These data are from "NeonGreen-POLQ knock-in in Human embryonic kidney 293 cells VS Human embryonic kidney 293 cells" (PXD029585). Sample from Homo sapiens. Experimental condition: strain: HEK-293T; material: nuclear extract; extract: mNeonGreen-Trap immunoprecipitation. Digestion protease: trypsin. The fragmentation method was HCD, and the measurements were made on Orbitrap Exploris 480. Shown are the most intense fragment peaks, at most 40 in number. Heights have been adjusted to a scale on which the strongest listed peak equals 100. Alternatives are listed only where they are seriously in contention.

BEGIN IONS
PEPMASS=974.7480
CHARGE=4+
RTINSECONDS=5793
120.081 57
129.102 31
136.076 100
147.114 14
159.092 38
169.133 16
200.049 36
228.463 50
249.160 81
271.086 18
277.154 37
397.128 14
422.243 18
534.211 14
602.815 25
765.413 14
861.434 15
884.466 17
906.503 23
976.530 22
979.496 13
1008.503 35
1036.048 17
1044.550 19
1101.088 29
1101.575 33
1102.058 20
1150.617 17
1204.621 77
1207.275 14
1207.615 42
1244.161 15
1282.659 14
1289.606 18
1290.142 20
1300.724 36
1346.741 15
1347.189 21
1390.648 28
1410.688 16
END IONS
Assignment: YLSFEAEEKLAEWVLTQREQQLPVNEETLFQK - good, 90%
PTMs: none; Elemental formula: C177H271N43O56; Protein's organism: Homo sapiens; Measured neutral mass: 3894.963 Da
Explained peaks:
147.11,y1
422.24,y3
765.41,y6
1008.50,y8
1204.62,y10
602.82,y10²⁺
1044.55,y17²⁺
1101.09,y18²⁺
1150.62,y19²⁺
976.53,y24³⁺
1207.28,y30³⁺
277.15,b2
1410.69,b12
1290.14,b21²⁺
129.10,y1-H2O
249.16,a2
120.08,immonium F
136.08,immonium Y
159.09,immonium W
1207.62,y30³⁺ isotope